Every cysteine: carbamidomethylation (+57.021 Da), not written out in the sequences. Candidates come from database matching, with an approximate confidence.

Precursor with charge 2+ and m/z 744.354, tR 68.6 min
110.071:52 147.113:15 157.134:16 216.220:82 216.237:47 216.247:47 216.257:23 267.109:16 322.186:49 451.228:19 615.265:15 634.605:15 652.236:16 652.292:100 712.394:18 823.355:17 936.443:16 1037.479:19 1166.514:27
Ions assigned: y(1) (147.113), y(8) (1037.479), y(9) (1166.514), y(10)²⁺ (652.292), b(3) (322.186), b(4) (451.228), b(7) (823.355), b(8) (936.443), a(2) (157.134), internal-HE (267.109), imm(H) (110.071)
Proposed peptide: ALHEEENIFEEK
ID confidence: confident, 99%
Formula: C65H98N16O24; Intensity explained: 57%; Bonds covered: 6 of 11; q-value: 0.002; From protein: Inositol monophosphatase family (NAMH_0052, B9L786); Position in protein: 17-28; Measured neutral mass: 1486.693 Da; Stretches of unproven order: A1-L2, E5-N7, F9-E11

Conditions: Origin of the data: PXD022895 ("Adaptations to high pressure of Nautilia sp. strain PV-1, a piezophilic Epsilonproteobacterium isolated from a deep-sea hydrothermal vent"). organism=Nautilia sp. PV-1. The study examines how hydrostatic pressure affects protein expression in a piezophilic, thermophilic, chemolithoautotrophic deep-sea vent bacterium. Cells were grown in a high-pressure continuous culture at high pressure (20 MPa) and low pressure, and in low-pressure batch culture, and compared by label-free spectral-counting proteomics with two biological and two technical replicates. Sample conditions: strain: PV-1; material: cells; genome: NZ_CP026530. Proteins were proteolysed with trypsin. Tandem mass spectra were obtained on Q Exactive HF.